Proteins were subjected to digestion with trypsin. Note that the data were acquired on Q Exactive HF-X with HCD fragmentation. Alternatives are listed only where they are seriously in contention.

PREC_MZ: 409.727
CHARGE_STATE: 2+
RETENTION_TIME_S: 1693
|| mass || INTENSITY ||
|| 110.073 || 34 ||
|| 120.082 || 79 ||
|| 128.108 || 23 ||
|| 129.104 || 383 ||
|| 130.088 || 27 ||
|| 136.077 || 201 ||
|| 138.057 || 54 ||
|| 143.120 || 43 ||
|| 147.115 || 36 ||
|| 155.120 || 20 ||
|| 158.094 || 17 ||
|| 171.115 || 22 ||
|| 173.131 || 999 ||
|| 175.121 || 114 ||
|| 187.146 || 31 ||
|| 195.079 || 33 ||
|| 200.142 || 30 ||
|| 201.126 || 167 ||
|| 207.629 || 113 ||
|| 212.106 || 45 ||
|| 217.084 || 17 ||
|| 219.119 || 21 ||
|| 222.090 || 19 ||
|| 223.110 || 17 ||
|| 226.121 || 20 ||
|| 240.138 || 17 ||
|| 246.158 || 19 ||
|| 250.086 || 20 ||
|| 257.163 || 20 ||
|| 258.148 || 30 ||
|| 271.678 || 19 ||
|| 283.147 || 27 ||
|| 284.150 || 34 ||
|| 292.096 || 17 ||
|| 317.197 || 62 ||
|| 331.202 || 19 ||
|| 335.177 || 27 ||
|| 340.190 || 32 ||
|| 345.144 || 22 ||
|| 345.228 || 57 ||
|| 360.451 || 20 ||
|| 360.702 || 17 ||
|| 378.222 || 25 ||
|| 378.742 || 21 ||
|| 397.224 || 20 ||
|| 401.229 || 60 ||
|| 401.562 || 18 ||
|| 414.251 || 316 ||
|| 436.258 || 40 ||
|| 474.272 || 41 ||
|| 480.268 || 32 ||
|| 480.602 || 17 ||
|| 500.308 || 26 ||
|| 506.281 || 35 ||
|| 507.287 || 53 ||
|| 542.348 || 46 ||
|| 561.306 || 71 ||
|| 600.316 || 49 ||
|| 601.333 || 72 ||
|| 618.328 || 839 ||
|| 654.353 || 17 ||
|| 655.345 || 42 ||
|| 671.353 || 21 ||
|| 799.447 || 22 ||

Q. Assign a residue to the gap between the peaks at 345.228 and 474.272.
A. It works out to 129.044, which fits glutamate (E) (residue mass 129.043).

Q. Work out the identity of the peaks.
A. {"175.121": "y1", "345.228": "y3", "474.272": "y4", "561.306": "y5", "618.328": "y6", "201.126": "b2", "258.148": "b3", "158.094": "y1-NH3", "257.163": "y2-NH3", "600.316": "y6-H2O", "240.138": "b3-H2O", "173.131": "a2", "143.120": "LG-CO internal", "171.115": "LG internal", "217.084": "SE internal", "345.144": "GSEA internal"}

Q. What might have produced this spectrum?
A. SLGSEAVR
Estimated probability: 0.99

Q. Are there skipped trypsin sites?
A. No site was missed.

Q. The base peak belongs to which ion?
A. m/z 173.131: a2, the first 2 residues (SL), charge 1+, minus CO.

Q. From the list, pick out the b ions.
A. b2 and b3.

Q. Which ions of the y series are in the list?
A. y1, y3, y4, y5 and y6.